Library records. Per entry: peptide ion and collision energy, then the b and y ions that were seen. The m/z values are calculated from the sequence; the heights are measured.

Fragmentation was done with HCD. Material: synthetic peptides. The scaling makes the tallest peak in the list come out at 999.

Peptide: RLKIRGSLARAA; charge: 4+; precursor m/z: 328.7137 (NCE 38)
161.0921	100	y(2)
270.1924	200	b(2)
317.1932	450	y(3)
334.2399	30	b(5)++
362.7507	60	b(6)++
384.5876	20	b(10)+++
388.2303	999	y(4)
398.2874	90	b(3)
401.2381	70	y(8)++
406.2667	70	b(7)++
457.7802	170	y(9)++
462.8087	20	b(8)++
498.3273	50	b(9)++
501.3144	50	y(5)
511.3715	30	b(4)
521.8276	20	y(10)++
588.3464	20	y(6)
645.3679	90	y(7)
724.4941	20	b(6)

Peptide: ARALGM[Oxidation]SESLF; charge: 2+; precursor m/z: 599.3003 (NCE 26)
166.0863	509	y(1)
228.1455	30	b(2)
279.1703	370	y(2)
299.1826	20	b(3)
308.6654	20	b(6)++
352.1814	40	b(7)++
366.2024	90	y(3)
412.2667	100	b(4)
416.7027	150	b(8)++
460.2187	400	b(9)++
469.2881	20	b(5)
516.7607	180	b(10)++
582.2770	30	y(5)
616.3235	210	b(6)
703.3556	100	b(7)
786.3339	20	y(7)
832.3982	460	b(8)
919.4302	999	b(9)
1032.5143	649	b(10)

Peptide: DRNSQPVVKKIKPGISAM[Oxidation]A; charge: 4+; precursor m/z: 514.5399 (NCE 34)
237.0903	50	y(2)
237.1088	30	b(4)++
272.1353	20	b(2)
301.1381	150	b(5)++
349.6645	190	b(6)++
386.1783	60	b(3)
399.1987	60	b(7)++
448.7329	20	b(8)++
465.2806	110	b(12)+++
473.2103	130	b(4)
497.6316	20	b(13)+++
516.6387	20	b(14)+++
554.3334	100	b(15)+++
576.8278	70	b(10)++
583.3441	200	b(16)+++
601.2689	549	b(5)
607.0231	999	b(17)+++
633.3699	100	b(11)++
656.0349	90	b(18)+++
697.4174	60	b(12)++
727.9418	10	y(14)++
797.3900	90	b(7)
830.9965	20	b(15)++
896.4584	60	b(8)
910.0311	10	b(17)++
1024.5535	10	b(9)

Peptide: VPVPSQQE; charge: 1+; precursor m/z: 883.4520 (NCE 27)
197.1284	30	b(2)
276.1190	20	y(2)
296.1969	20	b(3)
404.1776	40	y(3)
480.2816	20	b(5)
588.2624	999	y(5)
608.3402	70	b(6)
687.3308	60	y(6)
736.3988	80	b(7)
784.3835	90	y(7)

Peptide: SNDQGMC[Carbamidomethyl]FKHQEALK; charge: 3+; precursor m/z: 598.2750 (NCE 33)
147.1128	559	y(1)
202.0822	619	b(2)
260.1969	250	y(2)
317.1092	500	b(3)
331.2340	190	y(3)
363.2007	60	y(6)++
427.2481	60	y(7)++
460.2766	180	y(4)
500.7823	110	y(8)++
580.7977	360	y(9)++
588.3351	160	y(5)
646.3179	210	y(10)++
674.8287	999	y(11)++
725.3940	559	y(6)
738.8580	270	y(12)++
796.3714	759	y(13)++
853.4890	130	y(7)
1000.5574	110	y(8)
1160.5881	110	y(9)

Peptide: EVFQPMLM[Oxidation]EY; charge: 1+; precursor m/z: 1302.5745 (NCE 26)
229.1183	10	b(2)
376.1867	10	b(3)
458.1591	50	y(3)
504.2453	60	b(4)
571.2432	50	y(4)
601.2980	20	b(5)
732.3385	60	b(6)
799.3365	999	y(6)
845.4226	120	b(7)
927.3951	70	y(7)
992.4580	80	b(8)
1074.4635	40	y(8)
1121.5006	60	b(9)

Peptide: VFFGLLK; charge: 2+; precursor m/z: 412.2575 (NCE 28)
147.1128	60	y(1)
247.1441	210	b(2)
260.1969	150	y(2)
289.1891	10	y(5)++
362.7232	30	y(6)++
373.2809	40	y(3)
430.3024	180	y(4)
577.3708	999	y(5)
724.4392	500	y(6)

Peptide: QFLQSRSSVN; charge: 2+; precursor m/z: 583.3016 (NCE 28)
133.0608	999	y(1)
232.1292	150	y(2)
276.1343	320	b(2)
389.2183	170	b(3)
406.1932	30	y(4)
445.7382	80	y(8)++
467.7407	80	b(8)++
517.2769	220	b(4)
562.2944	110	y(5)
649.3264	529	y(6)
777.3849	480	y(7)
890.4690	549	y(8)
934.4741	100	b(8)
1033.5425	180	b(9)
1037.5375	110	y(9)

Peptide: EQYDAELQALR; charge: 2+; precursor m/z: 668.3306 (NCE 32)
175.1190	210	y(1)
258.1085	320	b(2)
288.2030	110	y(2)
359.2401	270	y(3)
421.1718	20	b(3)
487.2987	350	y(4)
600.3828	629	y(5)
729.4254	559	y(6)
800.4625	709	y(7)
915.4894	809	y(8)
1078.5527	999	y(9)

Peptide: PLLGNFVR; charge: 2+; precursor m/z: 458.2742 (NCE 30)
175.1190	80	y(1)
211.1441	350	b(2)
274.1874	10	y(2)
324.2282	40	b(3)
353.2057	10	y(6)++
421.2558	20	y(3)
535.2987	50	y(4)
592.3202	440	y(5)
705.4042	999	y(6)
818.4883	340	y(7)

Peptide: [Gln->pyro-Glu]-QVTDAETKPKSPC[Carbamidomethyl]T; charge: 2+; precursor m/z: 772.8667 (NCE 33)
120.0655	10	y(1)
211.1077	90	b(2)
280.0962	260	y(2)
312.1554	250	b(3)
377.1489	999	y(3)
427.1823	969	b(4)
459.7393	40	y(8)++
464.1810	310	y(4)
498.2195	559	b(5)
524.2606	30	y(9)++
559.7792	160	y(10)++
584.7958	30	b(11)++
592.2759	60	y(5)
617.2926	80	y(11)++
627.2620	140	b(6)
633.3223	30	b(12)++
667.8165	90	y(12)++
689.3287	939	y(6)
713.3376	30	b(13)++
728.3098	120	b(7)
817.4236	240	y(7)
918.4713	300	y(8)
953.4575	30	b(9)
1047.5139	180	y(9)
1081.5524	70	b(10)
1118.5510	90	y(10)
1168.5845	140	b(11)
1233.5780	60	y(11)
1334.6256	20	y(12)

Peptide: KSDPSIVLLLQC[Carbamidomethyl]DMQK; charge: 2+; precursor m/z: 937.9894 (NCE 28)
147.1128	90	y(1)
216.1343	70	b(2)
275.1714	120	y(2)
331.1612	999	b(3)
406.2119	200	y(3)
428.2140	10	b(4)
477.2870	10	b(9)++
515.2460	50	b(5)
521.2388	90	y(4)
628.3301	310	b(6)
681.2695	230	y(5)
727.3985	330	b(7)
735.3871	30	b(13)++
772.9124	90	y(13)++
809.3281	320	y(6)
830.4258	20	y(14)++
840.4825	290	b(8)
864.9366	20	b(15)++
873.9419	20	y(15)++
922.4121	509	y(7)
953.5666	330	b(9)
1035.4962	370	y(8)
1066.6506	200	b(10)
1148.5802	430	y(9)
1194.7092	70	b(11)
1247.6487	330	y(10)
1354.7399	20	b(12)
1360.7327	50	y(11)
1447.7648	20	y(12)
1469.7668	30	b(13)
1544.8175	140	y(13)

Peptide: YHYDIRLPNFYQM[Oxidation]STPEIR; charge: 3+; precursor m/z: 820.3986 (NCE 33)
175.1190	150	y(1)
257.6528	20	y(4)++
288.2030	330	y(2)
301.1295	999	b(2)
424.7061	20	b(6)++
464.1928	120	b(3)
481.2481	70	b(7)++
514.2984	170	y(4)
579.2198	60	b(4)
586.7960	70	b(9)++
615.3461	100	y(5)
660.3302	140	b(10)++
702.3781	200	y(6)
741.8619	40	b(11)++
805.8912	40	b(12)++
806.3954	20	y(13)++
848.4050	50	b(6)
849.4135	110	y(7)
884.4460	20	y(14)++
940.9880	280	y(15)++
961.4890	40	b(7)
977.4720	80	y(8)
998.5015	110	y(16)++
1080.0331	240	y(17)++
1140.5354	20	y(9)
1172.5847	50	b(9)
1319.6531	50	b(10)
1482.7164	50	b(11)
1498.6995	40	y(12)
1611.7836	20	y(13)